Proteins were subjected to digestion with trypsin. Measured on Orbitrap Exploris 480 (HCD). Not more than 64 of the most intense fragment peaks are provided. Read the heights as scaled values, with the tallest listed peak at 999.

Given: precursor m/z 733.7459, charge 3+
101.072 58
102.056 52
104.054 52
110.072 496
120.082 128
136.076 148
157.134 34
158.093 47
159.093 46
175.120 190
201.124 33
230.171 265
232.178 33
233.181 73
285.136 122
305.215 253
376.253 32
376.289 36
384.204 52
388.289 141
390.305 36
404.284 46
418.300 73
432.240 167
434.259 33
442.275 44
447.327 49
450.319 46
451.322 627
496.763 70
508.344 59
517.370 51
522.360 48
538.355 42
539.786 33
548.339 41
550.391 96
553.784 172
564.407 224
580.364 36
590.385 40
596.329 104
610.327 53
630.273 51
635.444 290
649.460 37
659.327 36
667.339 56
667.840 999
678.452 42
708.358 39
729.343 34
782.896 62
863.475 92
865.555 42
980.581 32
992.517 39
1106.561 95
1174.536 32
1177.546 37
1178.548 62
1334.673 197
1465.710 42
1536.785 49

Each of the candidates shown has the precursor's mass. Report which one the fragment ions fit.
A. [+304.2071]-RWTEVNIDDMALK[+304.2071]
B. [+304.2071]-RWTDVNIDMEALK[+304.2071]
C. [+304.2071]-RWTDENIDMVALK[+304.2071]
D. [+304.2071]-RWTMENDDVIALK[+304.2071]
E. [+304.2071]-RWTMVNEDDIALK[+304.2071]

C
The matched b and y ions number 4 for A, 6 for B, 16 for C, 4 for D and 4 for E.

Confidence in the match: firm
Annotation: {"451.322": "y(1)", "564.407": "y(2)", "635.444": "y(3)", "865.555": "y(5)", "980.581": "y(6)", "863.475": "b(4)", "432.240": "b(4)++", "992.517": "b(5)", "496.763": "b(5)++", "1106.561": "b(6)", "553.784": "b(6)++", "610.327": "b(7)++", "1334.673": "b(8)", "667.840": "b(8)++", "1465.710": "b(9)", "782.896": "b(10)++", "659.327": "b(8)-NH3++", "102.056": "immonium E", "104.054": "immonium M", "159.093": "immonium W", "305.215": "intact tag"}